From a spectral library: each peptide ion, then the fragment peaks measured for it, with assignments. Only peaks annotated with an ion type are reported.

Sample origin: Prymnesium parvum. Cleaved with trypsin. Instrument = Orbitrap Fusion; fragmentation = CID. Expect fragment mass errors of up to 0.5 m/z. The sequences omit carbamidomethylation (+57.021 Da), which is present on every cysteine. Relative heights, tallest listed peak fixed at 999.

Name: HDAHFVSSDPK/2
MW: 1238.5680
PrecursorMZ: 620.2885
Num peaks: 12
226.16 96 y2-H2O
244.21 590 y2
253.15 61 b2
611.54 200 precursor-H2O^2
707.32 51 b6
779.44 43 y7
916.46 44 y8
917.50 29 y8 iso1
987.53 111 y9
988.53 74 y9 iso1
996.46 999 b9
997.42 435 b9 iso1
Confidence: very strong

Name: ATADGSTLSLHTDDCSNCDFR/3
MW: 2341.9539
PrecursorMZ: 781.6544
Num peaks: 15
226.08 153 b3-H2O
322.22 584 y2
359.15 256 b4
398.20 121 b5-H2O
485.18 180 b6-H2O
503.09 129 b6
604.22 98 b7
699.32 229 b8-H2O
711.24 116 y5
717.35 205 b8
764.36 785 b15-H2O^2
770.32 526 y12^2
773.38 999 b15^2
814.30 617 y13^2
1050.86 508 y18^2
Confidence: very strong